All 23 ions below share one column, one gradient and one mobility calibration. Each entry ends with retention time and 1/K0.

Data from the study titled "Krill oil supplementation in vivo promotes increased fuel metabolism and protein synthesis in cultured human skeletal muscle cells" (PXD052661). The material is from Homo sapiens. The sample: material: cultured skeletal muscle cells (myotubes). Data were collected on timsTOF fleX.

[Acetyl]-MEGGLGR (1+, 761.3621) RT 18.9 min; 1/K0 = 1.148
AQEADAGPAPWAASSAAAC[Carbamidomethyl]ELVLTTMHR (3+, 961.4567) RT 47.8 min; 1/K0 = 1.021
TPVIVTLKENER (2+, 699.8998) RT 18.4 min; 1/K0 = 0.921
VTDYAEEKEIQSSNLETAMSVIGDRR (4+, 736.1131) RT 33.4 min; 1/K0 = 0.884
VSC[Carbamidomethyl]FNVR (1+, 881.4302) RT 12.9 min; 1/K0 = 1.232
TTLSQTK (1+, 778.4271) RT 13.2 min; 1/K0 = 1.163
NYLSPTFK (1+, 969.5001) RT 21.0 min; 1/K0 = 1.271
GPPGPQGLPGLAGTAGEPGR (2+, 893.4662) RT 28.0 min; 1/K0 = 1.006
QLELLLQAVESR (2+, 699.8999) RT 34.3 min; 1/K0 = 0.894
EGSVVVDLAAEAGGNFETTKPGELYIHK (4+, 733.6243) RT 38.9 min; 1/K0 = 0.889
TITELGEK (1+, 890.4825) RT 12.4 min; 1/K0 = 1.254
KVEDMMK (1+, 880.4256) RT 8.3 min; 1/K0 = 1.225
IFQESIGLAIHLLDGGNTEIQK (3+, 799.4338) RT 52.2 min; 1/K0 = 0.882
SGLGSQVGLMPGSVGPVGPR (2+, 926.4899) RT 34.0 min; 1/K0 = 1.004
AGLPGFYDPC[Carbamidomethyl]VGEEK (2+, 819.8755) RT 31.7 min; 1/K0 = 0.962
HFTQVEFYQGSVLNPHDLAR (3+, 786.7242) RT 31.2 min; 1/K0 = 0.953
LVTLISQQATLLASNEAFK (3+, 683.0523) RT 46.0 min; 1/K0 = 0.879
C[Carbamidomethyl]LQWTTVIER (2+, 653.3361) RT 31.8 min; 1/K0 = 0.868
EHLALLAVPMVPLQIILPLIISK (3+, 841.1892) RT 65.4 min; 1/K0 = 0.903
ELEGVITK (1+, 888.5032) RT 16.2 min; 1/K0 = 1.250
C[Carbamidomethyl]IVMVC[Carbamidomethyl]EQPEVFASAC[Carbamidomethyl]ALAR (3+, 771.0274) RT 42.6 min; 1/K0 = 0.933
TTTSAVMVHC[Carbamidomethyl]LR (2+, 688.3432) RT 15.2 min; 1/K0 = 0.931
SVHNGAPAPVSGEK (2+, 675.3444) RT 7.7 min; 1/K0 = 0.884